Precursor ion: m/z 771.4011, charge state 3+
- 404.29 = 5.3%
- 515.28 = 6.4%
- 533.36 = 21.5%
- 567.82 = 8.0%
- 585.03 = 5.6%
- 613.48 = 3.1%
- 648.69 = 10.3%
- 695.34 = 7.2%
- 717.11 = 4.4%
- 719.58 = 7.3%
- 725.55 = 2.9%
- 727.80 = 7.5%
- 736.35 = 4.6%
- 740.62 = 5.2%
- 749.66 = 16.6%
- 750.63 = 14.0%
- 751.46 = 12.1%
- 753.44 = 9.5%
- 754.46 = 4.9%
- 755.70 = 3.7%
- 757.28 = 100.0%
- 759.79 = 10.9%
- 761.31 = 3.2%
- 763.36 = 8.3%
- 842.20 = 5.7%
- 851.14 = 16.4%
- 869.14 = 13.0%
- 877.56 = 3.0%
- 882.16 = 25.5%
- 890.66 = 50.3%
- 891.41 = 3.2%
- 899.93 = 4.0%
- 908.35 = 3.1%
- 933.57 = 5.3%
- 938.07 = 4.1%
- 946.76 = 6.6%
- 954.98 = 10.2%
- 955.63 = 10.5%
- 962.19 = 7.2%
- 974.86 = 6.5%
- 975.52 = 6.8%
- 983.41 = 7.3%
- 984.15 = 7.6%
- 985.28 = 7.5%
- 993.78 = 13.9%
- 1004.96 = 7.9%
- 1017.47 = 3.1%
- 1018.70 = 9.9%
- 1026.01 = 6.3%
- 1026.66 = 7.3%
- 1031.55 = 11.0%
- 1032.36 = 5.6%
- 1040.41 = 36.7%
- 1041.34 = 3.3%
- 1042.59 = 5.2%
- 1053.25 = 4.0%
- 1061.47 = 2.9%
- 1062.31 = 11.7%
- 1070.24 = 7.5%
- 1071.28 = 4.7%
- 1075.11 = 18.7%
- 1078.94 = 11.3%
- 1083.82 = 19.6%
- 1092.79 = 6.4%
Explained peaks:
m/z 404.29: y4
m/z 533.36: y5
m/z 851.14: y14(2+)
m/z 890.66: b15(2+)
m/z 954.98: b16(2+)
m/z 993.78: y17(2+)
m/z 1018.70: b9
m/z 1040.41: b18(2+)
m/z 1078.94: y19(2+)
m/z 1083.82: b19(2+)
Best hit: [Carbamyl]-LGLGLDYSRERFTLDEGLSK
Probability: 0.75
Runners-up: something unlisted, 0.25
Observed mass: 2311.181 Da

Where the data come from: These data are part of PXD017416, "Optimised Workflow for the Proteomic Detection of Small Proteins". This sample is of Bacillus subtilis subsp. subtilis str. 168 origin. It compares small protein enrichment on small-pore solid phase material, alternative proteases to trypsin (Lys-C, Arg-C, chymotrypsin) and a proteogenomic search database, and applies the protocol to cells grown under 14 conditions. Sample conditions: strain: 168 trp+; material: cells; extract: Lys-C digest; method: LTQ Orbitrap Elite, CID. Digestion protease: trypsin. Acquired with CID fragmentation. MS2 resolution: low (0.5 m/z tolerance).